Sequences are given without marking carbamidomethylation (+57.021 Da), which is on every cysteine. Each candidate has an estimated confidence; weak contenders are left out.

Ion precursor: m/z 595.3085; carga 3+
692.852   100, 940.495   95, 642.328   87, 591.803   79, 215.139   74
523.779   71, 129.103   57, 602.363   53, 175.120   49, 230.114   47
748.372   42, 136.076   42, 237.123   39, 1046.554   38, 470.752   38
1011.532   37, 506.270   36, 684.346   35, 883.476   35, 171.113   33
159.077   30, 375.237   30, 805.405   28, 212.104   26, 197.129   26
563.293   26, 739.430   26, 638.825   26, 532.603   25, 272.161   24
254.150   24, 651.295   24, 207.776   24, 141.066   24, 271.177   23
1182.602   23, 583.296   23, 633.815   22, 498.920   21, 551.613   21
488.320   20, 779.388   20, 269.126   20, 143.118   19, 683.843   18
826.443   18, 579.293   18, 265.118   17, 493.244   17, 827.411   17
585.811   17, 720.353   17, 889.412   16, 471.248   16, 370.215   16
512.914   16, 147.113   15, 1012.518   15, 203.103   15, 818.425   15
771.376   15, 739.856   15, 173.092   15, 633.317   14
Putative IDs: unassigned

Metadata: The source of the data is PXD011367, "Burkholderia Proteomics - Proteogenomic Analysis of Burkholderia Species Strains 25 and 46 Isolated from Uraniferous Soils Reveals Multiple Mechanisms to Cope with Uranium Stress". Taxonomy: Burkholderia sp. H5.7(2011). The sample: strain: SRS-46; genome: SAMN08567954; material: cells; treatment: untreated (no uranium); dose: 0 µM uranium; time: 1 day; medium: 4 M medium with 0.04% yeast extract. Proteins were cut into peptides with trypsin. Analysis was carried out on Q Exactive.